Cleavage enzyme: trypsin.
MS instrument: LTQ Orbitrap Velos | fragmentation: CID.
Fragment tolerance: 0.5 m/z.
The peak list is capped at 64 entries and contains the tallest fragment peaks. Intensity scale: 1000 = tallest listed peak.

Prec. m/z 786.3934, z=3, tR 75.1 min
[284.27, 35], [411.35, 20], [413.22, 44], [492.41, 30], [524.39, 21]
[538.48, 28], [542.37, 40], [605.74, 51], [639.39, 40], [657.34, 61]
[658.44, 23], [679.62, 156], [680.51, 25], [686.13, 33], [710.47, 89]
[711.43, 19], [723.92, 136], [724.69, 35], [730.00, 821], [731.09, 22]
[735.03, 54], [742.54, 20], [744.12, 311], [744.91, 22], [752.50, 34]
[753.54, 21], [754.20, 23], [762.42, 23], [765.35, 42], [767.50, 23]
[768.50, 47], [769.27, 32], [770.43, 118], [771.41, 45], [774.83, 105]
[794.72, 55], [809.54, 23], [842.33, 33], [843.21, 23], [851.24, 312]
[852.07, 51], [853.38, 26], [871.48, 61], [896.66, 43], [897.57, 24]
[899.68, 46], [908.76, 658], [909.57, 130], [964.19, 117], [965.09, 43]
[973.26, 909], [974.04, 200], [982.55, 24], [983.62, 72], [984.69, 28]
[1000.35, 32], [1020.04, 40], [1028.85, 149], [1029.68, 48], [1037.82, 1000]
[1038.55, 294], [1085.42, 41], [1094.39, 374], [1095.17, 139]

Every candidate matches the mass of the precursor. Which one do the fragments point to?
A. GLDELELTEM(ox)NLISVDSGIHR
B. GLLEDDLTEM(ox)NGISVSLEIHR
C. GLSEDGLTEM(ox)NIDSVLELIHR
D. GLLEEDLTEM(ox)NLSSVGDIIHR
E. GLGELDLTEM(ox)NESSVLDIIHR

D, sequence GLLEEDLTEM(ox)NLSSVGDIIHR.

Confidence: 99%
Peak labels: {"y4+": 538.48, "y6+": 710.47, "y7+": 809.54, "y8+": 896.66, "y9+": 983.62, "y12++": 679.62, "y13++": 744.12, "y15++": 851.24, "y16++": 908.76, "y17++": 973.26, "y18++": 1037.82, "y19++": 1094.39, "y19+++": 730.00, "b3+": 284.27, "b4+": 413.22, "b5+": 542.37, "b6+": 657.34, "b7+": 770.43, "b8+": 871.48, "b14++": 774.83, "y17-H2O++": 964.19, "y19-H2O+++": 723.92, "b6-H2O+": 639.39, "b7-H2O+": 752.50, "b9-H2O+": 982.55, "y18-H2O++ or y18-NH3++": 1028.85, "b6+ isotope": 658.44, "y6+ isotope": 711.43, "b7-H2O+ isotope": 753.54, "b7+ isotope": 771.41, "y8+ isotope": 897.57, "y9+ isotope": 984.69}